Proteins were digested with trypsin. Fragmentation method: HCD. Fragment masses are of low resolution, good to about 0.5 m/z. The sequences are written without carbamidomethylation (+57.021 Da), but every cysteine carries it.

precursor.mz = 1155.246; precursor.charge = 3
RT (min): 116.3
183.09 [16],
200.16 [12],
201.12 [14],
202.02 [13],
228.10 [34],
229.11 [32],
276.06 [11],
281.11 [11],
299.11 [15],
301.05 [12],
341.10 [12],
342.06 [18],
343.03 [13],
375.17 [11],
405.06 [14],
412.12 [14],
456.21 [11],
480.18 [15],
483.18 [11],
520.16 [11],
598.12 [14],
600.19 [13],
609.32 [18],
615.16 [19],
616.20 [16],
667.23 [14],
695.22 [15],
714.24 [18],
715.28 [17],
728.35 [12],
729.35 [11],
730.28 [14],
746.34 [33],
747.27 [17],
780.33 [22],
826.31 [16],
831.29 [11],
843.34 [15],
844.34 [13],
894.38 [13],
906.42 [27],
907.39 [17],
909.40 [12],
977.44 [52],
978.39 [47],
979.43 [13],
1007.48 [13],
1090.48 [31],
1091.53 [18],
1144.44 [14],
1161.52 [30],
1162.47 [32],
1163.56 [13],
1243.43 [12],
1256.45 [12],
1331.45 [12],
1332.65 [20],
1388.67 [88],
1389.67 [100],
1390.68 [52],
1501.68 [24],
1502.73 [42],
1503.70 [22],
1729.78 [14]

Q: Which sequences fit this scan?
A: LDLNSDGQLDFQEFLNLIGGLAIACHESFVK
P(correct): 0.99

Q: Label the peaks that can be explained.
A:
a2	201.12
y2-H2O	228.10
b3	342.06
y3-H2O	375.17
b4	456.21
y4	480.18
y5	609.32
y6-H2O	728.35
y6	746.34
y6 isotope	747.27
b8-NH3	826.31
b8	843.34
y7	906.42
y7 isotope	907.39
y8	977.44
y9	1090.48
y9 isotope	1091.53
y10-NH3	1144.44
y10	1161.52
y13	1388.67
y14	1501.68

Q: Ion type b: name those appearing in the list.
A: b3, b4 and b8.

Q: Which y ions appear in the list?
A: y4, y5, y6, y7, y8, y9, y10, y13 and y14.

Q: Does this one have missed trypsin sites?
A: There are none.

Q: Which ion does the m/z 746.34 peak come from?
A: m/z 746.34 is identified as y6, representing the last 6 residues (HESFVK), charge 1+.